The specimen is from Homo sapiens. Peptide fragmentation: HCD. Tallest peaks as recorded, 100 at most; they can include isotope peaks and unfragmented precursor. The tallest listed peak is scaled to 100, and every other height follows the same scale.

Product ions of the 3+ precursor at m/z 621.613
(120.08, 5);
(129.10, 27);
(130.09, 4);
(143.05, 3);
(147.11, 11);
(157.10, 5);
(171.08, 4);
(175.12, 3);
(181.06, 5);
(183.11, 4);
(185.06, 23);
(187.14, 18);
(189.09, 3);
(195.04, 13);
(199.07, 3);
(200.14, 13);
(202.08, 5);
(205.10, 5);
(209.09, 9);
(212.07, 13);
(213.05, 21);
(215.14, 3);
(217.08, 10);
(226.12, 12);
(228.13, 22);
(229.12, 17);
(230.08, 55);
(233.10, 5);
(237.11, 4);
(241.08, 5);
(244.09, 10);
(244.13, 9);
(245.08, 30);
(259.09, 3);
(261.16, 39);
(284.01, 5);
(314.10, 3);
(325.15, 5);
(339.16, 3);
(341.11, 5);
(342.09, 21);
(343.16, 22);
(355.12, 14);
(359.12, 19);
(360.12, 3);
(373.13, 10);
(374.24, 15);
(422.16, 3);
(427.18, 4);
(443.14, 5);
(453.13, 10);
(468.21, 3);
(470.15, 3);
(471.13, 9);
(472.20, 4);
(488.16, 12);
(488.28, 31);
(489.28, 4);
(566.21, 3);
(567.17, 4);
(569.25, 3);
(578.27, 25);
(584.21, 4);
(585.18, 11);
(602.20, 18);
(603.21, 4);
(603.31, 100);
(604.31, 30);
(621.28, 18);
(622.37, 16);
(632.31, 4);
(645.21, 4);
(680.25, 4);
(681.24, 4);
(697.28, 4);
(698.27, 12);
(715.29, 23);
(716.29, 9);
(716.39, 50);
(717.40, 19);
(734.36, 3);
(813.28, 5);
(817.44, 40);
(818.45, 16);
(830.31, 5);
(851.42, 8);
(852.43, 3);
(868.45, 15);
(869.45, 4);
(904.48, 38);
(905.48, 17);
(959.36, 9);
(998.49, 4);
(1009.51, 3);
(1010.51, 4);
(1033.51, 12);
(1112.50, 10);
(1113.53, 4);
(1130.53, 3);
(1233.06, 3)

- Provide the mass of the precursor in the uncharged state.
  1861.817 Da [(m/z − 1.00728) × 3].

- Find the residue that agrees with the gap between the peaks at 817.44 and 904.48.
  The peaks are 87.04 apart, matching serine (S) with residue mass 87.03.

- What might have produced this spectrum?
  DNEENLDESTIDNLNK
Conf.: firm
Could also be: n/a

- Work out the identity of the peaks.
  147.11: y1 | 261.16: y2 | 374.24: y3 | 488.28: y4 | 603.31: y5 | 716.39: y6 | 817.44: y7 | 904.48: y8 | 1033.51: y9 | 230.08: b2 | 359.12: b3 | 488.16: b4 | 602.20: b5 | 715.29: b6 | 830.31: b7 | 959.36: b8 | 129.10: y1-H2O | 130.09: y1-NH3 | 244.13: y2-NH3 | 1130.53: y10-H2O | 212.07: b2-H2O | 213.05: b2-NH3 | 341.11: b3-H2O | 342.09: b3-NH3 | 470.15: b4-H2O | 471.13: b4-NH3 | 585.18: b5-NH3 | 697.28: b6-H2O | 698.27: b6-NH3 | 813.28: b7-NH3 | 202.08: a2 | 171.08: internal ST-H2O | 187.14: internal TI-CO | 189.09: internal ST | 199.07: internal ES-H2O | 200.14: internal NL-CO | 215.14: internal TI | 217.08: internal ES | 228.13: internal NL | 229.12: internal LD | 241.08: internal EE-H2O | 244.09: internal NE | 245.08: internal DE | 259.09: internal EE | 343.16: internal NLD | 355.12: internal NEE-H2O | 373.13: internal NEE | 472.20: internal ENLD | 360.12: b3 13C | 489.28: y4 13C | 604.31: y5 13C | 716.29: b6 13C | 717.40: y6 13C | 818.45: y7 13C | 905.48: y8 13C

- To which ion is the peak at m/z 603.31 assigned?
  Identity of m/z 603.31: y5 - the last 5 residues (DNLNK), charge 1+.

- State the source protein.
  Glutaminyl-peptide cyclotransferase (QPCT, Q16769), residues 334 to 349.

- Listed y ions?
  y1, y2, y3, y4, y5, y6, y7, y8 and y9.

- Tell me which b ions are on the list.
  b2, b3, b4, b5, b6, b7 and b8.